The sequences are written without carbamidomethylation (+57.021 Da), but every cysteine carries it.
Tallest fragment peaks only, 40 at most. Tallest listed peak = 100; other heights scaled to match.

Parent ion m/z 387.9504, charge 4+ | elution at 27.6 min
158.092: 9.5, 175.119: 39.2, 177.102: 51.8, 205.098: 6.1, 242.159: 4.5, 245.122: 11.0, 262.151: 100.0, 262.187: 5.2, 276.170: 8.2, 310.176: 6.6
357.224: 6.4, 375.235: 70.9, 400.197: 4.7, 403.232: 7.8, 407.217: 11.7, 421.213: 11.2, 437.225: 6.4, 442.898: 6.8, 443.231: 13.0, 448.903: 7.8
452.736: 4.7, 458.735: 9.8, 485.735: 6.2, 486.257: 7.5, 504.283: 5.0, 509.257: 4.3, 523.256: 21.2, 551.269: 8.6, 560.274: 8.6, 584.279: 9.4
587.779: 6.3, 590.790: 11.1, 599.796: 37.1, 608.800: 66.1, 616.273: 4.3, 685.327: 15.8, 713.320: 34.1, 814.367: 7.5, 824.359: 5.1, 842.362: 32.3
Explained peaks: 175.119 [y1 +R], 262.151 [y2 +S], 375.235 [y3 +L], 504.283 [y4 +E], 560.274 [y9²⁺], 608.800 [y10²⁺ +P], 448.903 [y11³⁺ +K], 205.098 [b2 +GF], 458.735 [b8²⁺], 523.256 [b9²⁺ +E], 587.779 [b10²⁺ +E], 158.092 [y1-NH3], 245.122 [y2-NH3], 357.224 [y3-H2O], 443.231 [y7-H2O²⁺], 551.269 [y9-H2O²⁺], 599.796 [y10-H2O²⁺], 177.102 [a2], 276.170 [internal FK], 400.197 [internal ERN], 584.279 [internal PSERN], 713.320 [internal PSERNE]
Top candidate: GFKPSERNEELSR
ID confidence: 0.99
Calculated mass: 1547.7692 Da | Mass error: +2.1 ppm | Taxon: Ramazzottius varieornatus | Neutral mass: 1547.772 Da

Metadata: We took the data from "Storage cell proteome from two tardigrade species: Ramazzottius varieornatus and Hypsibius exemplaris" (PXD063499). Species in the dataset: Ramazzottius varieornatus and Hypsibius exemplaris. The sample: material: storage cells; treatment: starved 48 h. enzyme=trypsin. Instrument: Orbitrap Exploris 480; fragmentation: HCD.